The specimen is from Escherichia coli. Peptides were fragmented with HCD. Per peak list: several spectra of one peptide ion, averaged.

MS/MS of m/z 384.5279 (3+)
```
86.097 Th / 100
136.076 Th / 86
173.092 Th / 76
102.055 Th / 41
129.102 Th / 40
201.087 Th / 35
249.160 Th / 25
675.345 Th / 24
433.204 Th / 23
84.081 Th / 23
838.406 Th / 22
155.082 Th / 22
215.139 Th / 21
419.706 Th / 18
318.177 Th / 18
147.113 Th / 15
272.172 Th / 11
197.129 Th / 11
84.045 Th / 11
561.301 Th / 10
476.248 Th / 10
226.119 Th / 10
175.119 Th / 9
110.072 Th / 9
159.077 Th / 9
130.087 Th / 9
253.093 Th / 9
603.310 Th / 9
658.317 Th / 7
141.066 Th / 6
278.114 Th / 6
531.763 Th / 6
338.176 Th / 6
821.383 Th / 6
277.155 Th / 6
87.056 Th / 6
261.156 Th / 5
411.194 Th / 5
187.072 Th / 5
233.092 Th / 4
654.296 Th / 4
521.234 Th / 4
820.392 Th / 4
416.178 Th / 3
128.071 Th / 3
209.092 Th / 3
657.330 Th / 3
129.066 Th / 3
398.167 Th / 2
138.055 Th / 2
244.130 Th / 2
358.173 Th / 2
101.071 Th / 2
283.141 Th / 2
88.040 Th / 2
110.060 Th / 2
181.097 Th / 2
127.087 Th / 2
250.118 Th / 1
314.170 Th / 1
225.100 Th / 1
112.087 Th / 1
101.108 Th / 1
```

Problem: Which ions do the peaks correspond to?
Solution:
84.045 → immonium E-H2O
84.081 → immonium K-NH3
86.097 → immonium L/I
87.056 → immonium N
88.040 → immonium D
101.108 → immonium K
102.055 → immonium E
129.102 → y_1-H2O
130.087 → y_1-NH3
136.076 → immonium Y
147.113 → y_1
173.092 → a_2
201.087 → b_2
244.130 → y_2-NH3
249.160 → internal IY-CO
250.118 → internal YN-CO
261.156 → y_2
277.155 → internal IY
278.114 → internal YN
314.170 → b_3
318.177 → y_3
338.176 → y_6²⁺
358.173 → internal NKD
411.194 → y_7-NH3²⁺
416.178 → y_4-NH3
419.706 → y_7²⁺
433.204 → y_4
476.248 → y_8²⁺
521.234 → internal YNKD
531.763 → y_9-H2O²⁺
561.301 → y_5
657.330 → y_6-H2O
658.317 → y_6-NH3
675.345 → y_6
820.392 → y_7-H2O
821.383 → y_7-NH3
838.406 → y_7

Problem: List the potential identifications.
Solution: AEIYNKDGNK, probability 99%

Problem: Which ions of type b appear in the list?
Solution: b2 and b3.

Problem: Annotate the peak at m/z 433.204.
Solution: m/z 433.204 is labelled y_4, which refers to the last 4 residues (DGNK), charge 1+.

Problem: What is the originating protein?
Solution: Outer membrane porin F (ompF, P02931), residues 23 to 32 (not unique: other genes encoding it, 1).